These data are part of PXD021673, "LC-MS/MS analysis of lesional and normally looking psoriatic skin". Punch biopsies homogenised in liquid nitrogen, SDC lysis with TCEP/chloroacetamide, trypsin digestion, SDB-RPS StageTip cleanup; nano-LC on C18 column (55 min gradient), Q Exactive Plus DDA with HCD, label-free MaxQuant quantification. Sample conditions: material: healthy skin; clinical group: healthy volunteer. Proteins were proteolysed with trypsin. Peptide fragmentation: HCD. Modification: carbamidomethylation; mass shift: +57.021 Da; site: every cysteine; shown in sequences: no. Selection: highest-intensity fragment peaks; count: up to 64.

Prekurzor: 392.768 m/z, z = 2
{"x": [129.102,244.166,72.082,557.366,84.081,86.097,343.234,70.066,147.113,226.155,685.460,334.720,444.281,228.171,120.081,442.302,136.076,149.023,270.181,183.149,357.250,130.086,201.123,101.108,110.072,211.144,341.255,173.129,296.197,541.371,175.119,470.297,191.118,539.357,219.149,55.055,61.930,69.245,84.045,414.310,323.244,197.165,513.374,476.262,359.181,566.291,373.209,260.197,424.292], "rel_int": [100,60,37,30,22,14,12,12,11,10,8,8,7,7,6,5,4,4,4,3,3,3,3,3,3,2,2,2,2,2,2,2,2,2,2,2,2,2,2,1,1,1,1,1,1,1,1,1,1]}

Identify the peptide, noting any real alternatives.
VKLSIPK (very high, 99%)

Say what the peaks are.
70.066,Imm-P
72.082,Imm-V
84.081,Imm-K-NH3
86.097,Imm-L/I
101.108,Imm-K
129.102,y1-H2O
130.086,y1-NH3
147.113,y1
173.129,internal LS-CO
201.123,internal LS
211.144,b2-NH3
226.155,y2-H2O
228.171,b2
244.166,y2
270.181,y5-H2O 2+
323.244,b3-H2O
334.720,y6-NH3 2+
341.255,b3
343.234,y6 2+
357.250,y3
442.302,internal KLSI
444.281,y4
513.374,a5
539.357,y5-H2O
541.371,b5
557.366,y5
685.460,y6